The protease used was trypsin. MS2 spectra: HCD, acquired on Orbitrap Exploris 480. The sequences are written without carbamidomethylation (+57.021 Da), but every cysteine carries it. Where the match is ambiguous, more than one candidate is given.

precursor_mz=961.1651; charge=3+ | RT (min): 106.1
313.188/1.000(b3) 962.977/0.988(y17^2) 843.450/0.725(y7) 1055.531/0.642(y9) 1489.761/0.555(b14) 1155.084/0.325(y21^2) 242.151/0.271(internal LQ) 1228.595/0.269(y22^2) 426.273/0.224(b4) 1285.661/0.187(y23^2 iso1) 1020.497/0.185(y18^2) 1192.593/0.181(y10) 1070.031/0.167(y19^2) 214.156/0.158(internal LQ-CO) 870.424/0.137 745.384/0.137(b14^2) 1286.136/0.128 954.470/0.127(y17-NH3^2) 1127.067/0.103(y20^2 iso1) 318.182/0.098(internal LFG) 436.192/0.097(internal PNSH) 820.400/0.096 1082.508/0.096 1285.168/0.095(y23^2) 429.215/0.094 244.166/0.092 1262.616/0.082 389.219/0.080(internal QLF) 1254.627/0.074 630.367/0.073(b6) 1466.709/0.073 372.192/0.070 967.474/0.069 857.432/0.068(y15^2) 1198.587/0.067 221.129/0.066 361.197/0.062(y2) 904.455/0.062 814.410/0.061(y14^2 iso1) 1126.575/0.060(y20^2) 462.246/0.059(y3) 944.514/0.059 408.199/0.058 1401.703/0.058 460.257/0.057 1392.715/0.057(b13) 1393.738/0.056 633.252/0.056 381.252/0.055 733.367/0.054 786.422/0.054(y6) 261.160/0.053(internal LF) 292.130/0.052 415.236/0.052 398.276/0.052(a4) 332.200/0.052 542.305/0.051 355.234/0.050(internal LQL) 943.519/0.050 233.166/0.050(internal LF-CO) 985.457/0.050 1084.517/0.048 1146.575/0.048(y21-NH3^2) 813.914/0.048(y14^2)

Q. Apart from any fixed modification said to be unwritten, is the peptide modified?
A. No reportable modification.

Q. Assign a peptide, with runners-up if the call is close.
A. ALQLFGLVDPNSHPSLHPDGPNITWR, probability 99%